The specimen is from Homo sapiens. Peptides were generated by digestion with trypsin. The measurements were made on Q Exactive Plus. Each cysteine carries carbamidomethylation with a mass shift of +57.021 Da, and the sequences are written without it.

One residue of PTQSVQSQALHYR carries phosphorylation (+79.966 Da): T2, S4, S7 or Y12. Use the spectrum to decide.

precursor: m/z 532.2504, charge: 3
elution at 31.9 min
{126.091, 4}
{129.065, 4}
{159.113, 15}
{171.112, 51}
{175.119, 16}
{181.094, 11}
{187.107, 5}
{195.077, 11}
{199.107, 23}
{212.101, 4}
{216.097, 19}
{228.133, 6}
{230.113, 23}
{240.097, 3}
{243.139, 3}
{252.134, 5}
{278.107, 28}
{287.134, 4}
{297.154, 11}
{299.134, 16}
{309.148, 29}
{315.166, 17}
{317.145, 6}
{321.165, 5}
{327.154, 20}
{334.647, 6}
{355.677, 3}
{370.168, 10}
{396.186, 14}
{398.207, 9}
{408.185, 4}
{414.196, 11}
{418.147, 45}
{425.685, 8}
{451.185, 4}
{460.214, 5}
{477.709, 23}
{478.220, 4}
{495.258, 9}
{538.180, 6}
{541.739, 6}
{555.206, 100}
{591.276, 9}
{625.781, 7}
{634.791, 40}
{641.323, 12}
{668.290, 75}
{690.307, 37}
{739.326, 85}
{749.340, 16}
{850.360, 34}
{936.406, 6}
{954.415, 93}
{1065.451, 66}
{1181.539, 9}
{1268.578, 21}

The site is Y12: PTQSVQSQALHY[+79.9663]R. The site that agrees with y3 at 555.206, y4 at 668.290 and y5 at 739.326 is Y12 and not S7. The site that agrees with y3 at 555.206, y5 at 739.326 and y7 at 954.415 is Y12 and not S4. The assignment to Y12 agrees with y3 at 555.206, y5 at 739.326 and y7 at 954.415, while the assignment to T2 does not.

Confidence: firm, 99%
Ions assigned:
159.113  int(SV-CO)
171.112  a2
175.119  y1
181.094  b2-H2O
187.107  int(SV)
199.107  b2
212.101  int(TQ-H2O)
216.097  int(QS)
228.133  int(VQ)
230.113  int(TQ)
278.107  y3++
287.134  int(SQA)
297.154  int(QSV-H2O)
299.134  int(TQS-H2O)
315.166  int(QSV)
317.145  int(TQS)
334.647  y4++
370.168  y5++
396.186  b4-H2O
414.196  b4
418.147  y2
425.685  y6-NH3++
477.709  y7++
495.258  b5-H2O
538.180  y3-NH3
541.739  y8++
555.206  y3
591.276  y9++
625.781  y10-H2O++
634.791  y10++
641.323  b6
668.290  y4
690.307  y11-NH3++
739.326  y5
749.340  y12++
850.360  y6-NH3
936.406  y7-H2O
954.415  y7
1065.451  y8-NH3
1181.539  y9
1268.578  y10